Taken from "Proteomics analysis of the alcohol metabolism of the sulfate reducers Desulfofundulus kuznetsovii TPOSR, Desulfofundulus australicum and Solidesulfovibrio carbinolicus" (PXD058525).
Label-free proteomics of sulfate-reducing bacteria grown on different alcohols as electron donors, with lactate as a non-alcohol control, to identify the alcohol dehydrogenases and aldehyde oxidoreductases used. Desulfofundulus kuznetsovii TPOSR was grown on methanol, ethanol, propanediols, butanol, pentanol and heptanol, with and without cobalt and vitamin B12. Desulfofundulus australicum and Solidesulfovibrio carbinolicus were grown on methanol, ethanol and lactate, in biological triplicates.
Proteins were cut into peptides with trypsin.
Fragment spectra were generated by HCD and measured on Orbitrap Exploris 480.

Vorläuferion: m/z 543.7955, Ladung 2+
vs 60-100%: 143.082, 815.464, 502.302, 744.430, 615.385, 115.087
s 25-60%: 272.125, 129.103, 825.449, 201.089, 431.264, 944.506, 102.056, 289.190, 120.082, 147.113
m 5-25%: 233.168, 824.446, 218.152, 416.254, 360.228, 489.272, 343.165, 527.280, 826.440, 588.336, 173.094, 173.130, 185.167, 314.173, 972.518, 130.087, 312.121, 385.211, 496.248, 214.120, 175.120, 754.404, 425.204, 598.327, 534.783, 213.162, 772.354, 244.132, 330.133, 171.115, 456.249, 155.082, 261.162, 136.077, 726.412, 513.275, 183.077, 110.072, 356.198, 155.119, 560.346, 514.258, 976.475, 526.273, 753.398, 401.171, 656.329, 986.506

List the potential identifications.
1. AAEAELAAAAAK	high, 99%

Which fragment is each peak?
102.056 = immonium E, 115.087 = a2, 129.103 = y1-H2O, 130.087 = y1-NH3, 143.082 = b2, 147.113 = y1, 173.094 = int AE-CO, 183.077 = int AE-H2O, 201.089 = int AE, 214.120 = int AAA, 218.152 = y2, 244.132 = a3, 272.125 = b3, 289.190 = y3, 312.121 = int EAE-H2O, 314.173 = int AEL, 330.133 = int EAE, 343.165 = b4, 360.228 = y4, 385.211 = int AELA, 401.171 = int AEAE, 431.264 = y5, 502.302 = y6, 534.783 = p-H2O++, 615.385 = y7, 656.329 = b7, 726.412 = y8-H2O, 744.430 = y8, 815.464 = y9, 944.506 = y10